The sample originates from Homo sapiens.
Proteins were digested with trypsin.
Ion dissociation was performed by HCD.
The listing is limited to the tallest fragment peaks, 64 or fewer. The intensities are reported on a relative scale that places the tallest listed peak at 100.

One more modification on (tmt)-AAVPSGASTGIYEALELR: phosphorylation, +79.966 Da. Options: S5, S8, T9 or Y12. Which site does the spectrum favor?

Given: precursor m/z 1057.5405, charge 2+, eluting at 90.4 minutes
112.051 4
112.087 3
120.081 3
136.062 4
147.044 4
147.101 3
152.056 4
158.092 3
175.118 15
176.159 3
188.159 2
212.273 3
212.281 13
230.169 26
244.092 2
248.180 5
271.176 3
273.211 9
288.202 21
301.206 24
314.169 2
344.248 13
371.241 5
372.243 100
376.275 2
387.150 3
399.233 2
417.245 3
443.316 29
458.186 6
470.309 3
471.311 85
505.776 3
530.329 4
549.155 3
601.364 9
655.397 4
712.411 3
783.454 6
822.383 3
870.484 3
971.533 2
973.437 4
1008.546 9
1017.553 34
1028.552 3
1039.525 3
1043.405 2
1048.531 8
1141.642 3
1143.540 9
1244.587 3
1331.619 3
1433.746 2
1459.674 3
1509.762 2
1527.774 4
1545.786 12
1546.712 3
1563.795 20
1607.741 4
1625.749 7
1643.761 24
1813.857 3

Placement on Y12 fits y7 at 973.437, b11 at 1141.642 and y9 at 1143.540; placement on T9 does not. The modification must be on Y12, not on S8, to fit b8 at 870.484, y7 at 973.437 and y9 at 1143.540. Modification at Y12 explains b5 at 655.397, b7 at 783.454 and y9 at 1143.540; modification at S5 does not. The peptide is (tmt)-AAVPSGASTGIY(ph)EALELR; the site is Y12.

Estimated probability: 99%
Peak identities: 175.118 (y1), 288.202 (y2), 417.245 (y3), 530.329 (y4), 601.364 (y5), 973.437 (y7), 1143.540 (y9), 1244.587 (y10), 1331.619 (y11), 1459.674 (y13), 1546.712 (y14), 1643.761 (y15), 822.383 (y15 2+), 1813.857 (y17), 301.206 (b1), 372.243 (b2), 471.311 (b3), 655.397 (b5), 712.411 (b6), 783.454 (b7), 870.484 (b8), 971.533 (b9), 1028.552 (b10), 1141.642 (b11), 158.092 (y1-NH3), 271.176 (y2-NH3), 399.233 (y3-H2O), 1625.749 (y15-H2O), 273.211 (a1), 344.248 (a2), 443.316 (a3), 1008.546 (parent-H3PO4 2+), 1048.531 (parent-H2O 2+), 314.169 (internal EAL), 112.087 (immonium R-NH3), 230.169 (whole tag)